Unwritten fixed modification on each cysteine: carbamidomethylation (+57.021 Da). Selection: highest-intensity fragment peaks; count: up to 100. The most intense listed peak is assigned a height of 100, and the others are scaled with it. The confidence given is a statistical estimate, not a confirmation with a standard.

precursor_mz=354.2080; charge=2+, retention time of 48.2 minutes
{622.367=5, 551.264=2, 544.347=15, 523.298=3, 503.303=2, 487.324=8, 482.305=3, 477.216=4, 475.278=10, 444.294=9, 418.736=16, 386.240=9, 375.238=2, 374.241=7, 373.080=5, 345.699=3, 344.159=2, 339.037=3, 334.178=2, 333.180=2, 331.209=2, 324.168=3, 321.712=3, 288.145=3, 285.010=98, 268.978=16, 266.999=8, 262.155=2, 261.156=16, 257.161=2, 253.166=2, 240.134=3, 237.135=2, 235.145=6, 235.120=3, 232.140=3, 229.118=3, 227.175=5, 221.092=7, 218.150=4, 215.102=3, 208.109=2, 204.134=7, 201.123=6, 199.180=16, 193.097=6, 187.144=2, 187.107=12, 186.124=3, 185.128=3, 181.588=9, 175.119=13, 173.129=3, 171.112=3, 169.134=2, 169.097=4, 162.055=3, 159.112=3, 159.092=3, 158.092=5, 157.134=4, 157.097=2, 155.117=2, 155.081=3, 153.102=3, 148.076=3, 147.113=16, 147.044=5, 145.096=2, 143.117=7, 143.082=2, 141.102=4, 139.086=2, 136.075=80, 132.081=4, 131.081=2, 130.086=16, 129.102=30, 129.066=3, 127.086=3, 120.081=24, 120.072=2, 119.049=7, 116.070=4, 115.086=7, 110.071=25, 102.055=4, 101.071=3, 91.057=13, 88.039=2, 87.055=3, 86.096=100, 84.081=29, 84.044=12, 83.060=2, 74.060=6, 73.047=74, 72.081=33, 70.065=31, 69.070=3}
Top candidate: YGLLGGK
Confidence: probable
Mass error: +0.1 ppm
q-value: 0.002
Precursor neutral mass: 706.401 Da
Specificity: one end was not made by the enzyme
Stretches of unproven order: none
Annotated peaks: {"immonium K-NH3": 84.081, "immonium L/I": 86.096, "y1-H2O": 129.102, "y1-NH3": 130.086, "immonium Y": 136.075, "y1": 147.113, "y2-H2O": 186.124, "y2-NH3": 187.107, "a2": 193.097, "y2": 204.134, "b2": 221.092, "y3": 261.156, "b3": 334.178, "prec-NH3^2": 345.699, "y4": 374.241, "y5": 487.324, "y6": 544.347}

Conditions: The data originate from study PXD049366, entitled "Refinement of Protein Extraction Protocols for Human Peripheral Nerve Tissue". The biological material was derived from Homo sapiens. Experimental condition: material: sural nerve tissue, fresh frozen; extract: RIPA buffer then 8 M urea, Bullet Blender; dose: 4700 µg tissue. Proteins were cut into peptides with trypsin. MS2 spectra: HCD, acquired on Orbitrap Eclipse.